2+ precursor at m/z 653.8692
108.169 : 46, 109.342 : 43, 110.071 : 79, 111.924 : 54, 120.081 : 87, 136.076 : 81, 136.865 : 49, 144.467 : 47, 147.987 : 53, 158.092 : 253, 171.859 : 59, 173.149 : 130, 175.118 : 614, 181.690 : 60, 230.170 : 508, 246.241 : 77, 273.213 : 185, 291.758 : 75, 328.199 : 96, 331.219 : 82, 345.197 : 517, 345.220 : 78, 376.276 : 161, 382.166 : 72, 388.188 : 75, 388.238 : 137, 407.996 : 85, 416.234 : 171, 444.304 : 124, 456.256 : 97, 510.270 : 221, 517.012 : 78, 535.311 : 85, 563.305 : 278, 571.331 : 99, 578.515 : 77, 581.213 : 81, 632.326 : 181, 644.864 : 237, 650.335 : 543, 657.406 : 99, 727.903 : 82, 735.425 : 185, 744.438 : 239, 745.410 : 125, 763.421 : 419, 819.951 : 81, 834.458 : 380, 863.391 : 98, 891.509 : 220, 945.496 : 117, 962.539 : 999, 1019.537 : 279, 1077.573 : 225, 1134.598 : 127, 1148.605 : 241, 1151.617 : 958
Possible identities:
#1 (tmt)-DAFSLAQGLR (99%)
Formula: C55[13C]4H96N15[15N]O17; Calculated mass: 1305.7244 Da; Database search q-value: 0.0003; From protein: 2'-5'-oligoadenylate synthase 3 (OAS3, A0A8C0PKB3); Measured neutral mass: 1305.724 Da; Order not fixed by the main ion series: Q7-G8
What each peak is: y9 962.54, y1 175.12, b4 650.34, b1 345.20, intact tag 230.17, b5 763.42, b6 834.46, b8 1019.54, b3 563.31, y1-NH3 158.09, y7 744.44, prec-H2O++ 644.86, y8 891.51, a5 735.43, b4-H2O 632.33, b2 416.23, a2 388.24, b5-H2O 745.41, b7-NH3 945.50, y6 657.41, y4-NH3 456.26, y3-NH3 328.20, imm. F 120.08, a3 535.31

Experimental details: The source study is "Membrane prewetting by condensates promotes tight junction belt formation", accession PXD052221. In terms of species, the sample is from Canis lupus familiaris. Digested with trypsin. The instrument in this experiment was Orbitrap Fusion Lumos.